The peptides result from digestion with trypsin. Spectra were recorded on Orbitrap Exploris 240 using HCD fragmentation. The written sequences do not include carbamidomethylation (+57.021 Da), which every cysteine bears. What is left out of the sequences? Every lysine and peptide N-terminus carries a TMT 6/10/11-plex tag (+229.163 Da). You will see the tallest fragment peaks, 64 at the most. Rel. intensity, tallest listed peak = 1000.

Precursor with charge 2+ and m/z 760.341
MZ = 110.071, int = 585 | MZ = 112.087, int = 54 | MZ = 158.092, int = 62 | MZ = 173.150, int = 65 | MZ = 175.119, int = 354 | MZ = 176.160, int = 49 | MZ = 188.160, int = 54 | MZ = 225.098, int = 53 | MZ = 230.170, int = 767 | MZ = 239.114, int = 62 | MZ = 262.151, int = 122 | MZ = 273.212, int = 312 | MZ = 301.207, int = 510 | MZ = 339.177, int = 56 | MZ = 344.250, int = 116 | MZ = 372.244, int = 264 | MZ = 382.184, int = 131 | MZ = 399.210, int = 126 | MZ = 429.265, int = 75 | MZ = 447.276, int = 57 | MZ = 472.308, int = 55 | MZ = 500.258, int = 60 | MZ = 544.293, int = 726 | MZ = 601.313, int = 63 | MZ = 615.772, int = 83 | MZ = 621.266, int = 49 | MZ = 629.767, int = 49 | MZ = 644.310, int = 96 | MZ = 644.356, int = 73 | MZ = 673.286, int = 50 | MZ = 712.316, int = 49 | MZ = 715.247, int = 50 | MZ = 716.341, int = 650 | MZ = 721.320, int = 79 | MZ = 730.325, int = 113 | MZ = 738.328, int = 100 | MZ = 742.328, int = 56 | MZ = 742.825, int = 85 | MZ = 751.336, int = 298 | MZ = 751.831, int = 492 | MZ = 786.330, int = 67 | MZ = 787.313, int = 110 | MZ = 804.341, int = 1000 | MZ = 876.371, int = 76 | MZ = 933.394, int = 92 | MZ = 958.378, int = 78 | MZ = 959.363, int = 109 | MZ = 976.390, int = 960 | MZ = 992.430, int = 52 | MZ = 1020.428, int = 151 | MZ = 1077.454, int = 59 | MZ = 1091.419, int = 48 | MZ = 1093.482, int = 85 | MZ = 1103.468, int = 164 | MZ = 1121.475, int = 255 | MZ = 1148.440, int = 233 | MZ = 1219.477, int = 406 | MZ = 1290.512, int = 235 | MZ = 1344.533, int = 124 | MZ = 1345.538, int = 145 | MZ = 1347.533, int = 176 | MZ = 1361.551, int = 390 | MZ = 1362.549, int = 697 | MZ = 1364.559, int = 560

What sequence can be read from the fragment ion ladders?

Since the precursor at m/z 760.341 has charge 2+, its neutral mass is 1518.667 Da.

y ladder as read from the C-terminus, with water plus a proton (19.018) as the base:
y1 175.119: +156.101 = R
y2 262.151: +87.032 = S
y3 399.210: +137.059 = H
y4 500.258: +101.048 = T
y6 644.310: +144.052 = a gap consistent with G + S
y7 804.341: +160.031 = C(+57.02)
y9 976.390: +172.049 = a gap consistent with D + G
y10 1091.419: +115.029 = D
y11 1148.440: +57.021 = G
y12 1219.477: +71.037 = A
Intact peptide (MH+) less the final y ion: 300.20 = A with the terminal +229.16

We read the b series from the N-terminus, starting from a proton (1.007):
b1 301.207: +300.200 = A with the terminal +229.16
b2 372.244: +71.037 = A
b3 429.265: +57.021 = G
b4 544.293: +115.028 = D
b5 601.313: +57.020 = G
b6 716.341: +115.028 = D
b7 876.371: +160.030 = C(+57.02)
b8 933.394: +57.023 = G
b9 1020.428: +87.034 = S
b10 1121.475: +101.047 = T
MH+ less water exceeds the last b ion by 380.19, corresponding to unidentified residues

The spectrum is assigned to AAGDGDCGSTHSR, calculated mass 1518.668 Da.

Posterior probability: 99%
Fragment annotation: {"Imm-H": 110.071, "Imm-R-17": 112.087, "y1-17": 158.092, "y1": 175.119, "int. HS": 225.098, "intact tag": 230.170, "int. TH": 239.114, "y2": 262.151, "a1": 273.212, "b1": 301.207, "a2": 344.250, "b2": 372.244, "y3-17": 382.184, "y3": 399.210, "b3": 429.265, "y4": 500.258, "b4": 544.293, "b5": 601.313, "b11^2": 629.767, "y6": 644.310, "b12^2": 673.286, "b6": 716.341, "prec-18^2": 751.336, "prec-17^2": 751.831, "y7-18": 786.330, "y7-17": 787.313, "y7": 804.341, "b7": 876.371, "b8": 933.394, "y9-18": 958.378, "y9-17": 959.363, "y9": 976.390, "a9": 992.430, "b9": 1020.428, "y10": 1091.419, "a10": 1093.482, "b10-18": 1103.468, "b10": 1121.475, "y11": 1148.440, "y12": 1219.477}